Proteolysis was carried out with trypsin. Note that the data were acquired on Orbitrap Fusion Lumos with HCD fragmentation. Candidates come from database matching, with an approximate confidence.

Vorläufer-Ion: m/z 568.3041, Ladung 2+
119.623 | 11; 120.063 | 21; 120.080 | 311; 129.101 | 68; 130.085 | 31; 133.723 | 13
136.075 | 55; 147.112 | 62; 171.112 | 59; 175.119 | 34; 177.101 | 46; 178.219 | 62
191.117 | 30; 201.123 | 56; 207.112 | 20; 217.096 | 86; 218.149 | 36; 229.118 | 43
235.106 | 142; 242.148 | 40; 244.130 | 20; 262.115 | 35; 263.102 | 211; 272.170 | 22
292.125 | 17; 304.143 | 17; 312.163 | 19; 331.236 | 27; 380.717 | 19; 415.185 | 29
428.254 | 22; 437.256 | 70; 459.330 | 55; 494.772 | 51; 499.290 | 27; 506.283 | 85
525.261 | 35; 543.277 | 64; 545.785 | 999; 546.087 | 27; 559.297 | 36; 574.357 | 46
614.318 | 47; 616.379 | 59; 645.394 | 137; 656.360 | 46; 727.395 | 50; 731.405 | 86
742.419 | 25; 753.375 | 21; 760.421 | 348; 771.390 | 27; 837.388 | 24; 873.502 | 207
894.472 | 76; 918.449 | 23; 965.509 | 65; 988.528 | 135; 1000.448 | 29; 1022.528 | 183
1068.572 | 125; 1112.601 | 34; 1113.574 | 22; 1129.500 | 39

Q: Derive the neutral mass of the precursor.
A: It is 1134.594 Da, since (m/z − 1.00728) × 2 gives that value.

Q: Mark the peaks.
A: 147.112 [y1], 218.149 [y2], 331.236 [y3], 459.330 [y4], 574.357 [y5], 645.394 [y6], 760.421 [y7], 380.717 [y7^2+], 873.502 [y8], 437.256 [y8^2+], 988.528 [y9], 494.772 [y9^2+], 263.102 [b2], 918.449 [b8], 129.101 [y1-18], 130.085 [y1-17], 201.123 [y2-17], 742.419 [y7-18], 428.254 [y8-18^2+], 235.106 [a2], 559.297 [precursor-18^2+], 229.118 [int DI], 244.130 [int DK], 415.185 [int DIDA], 120.080 [Imm-F]

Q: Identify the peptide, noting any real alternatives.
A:
1) FDIDADKLAK (confidence 99%)

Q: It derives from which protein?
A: Uncharacterized protein (I4F81_008004, A0ACC3C6T6, Pyropia yezoensis), residues 138 to 147.

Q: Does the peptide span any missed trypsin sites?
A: 1 (after K7).

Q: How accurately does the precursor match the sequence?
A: The error is +1.4 ppm relative to the theoretical m/z of 568.3033.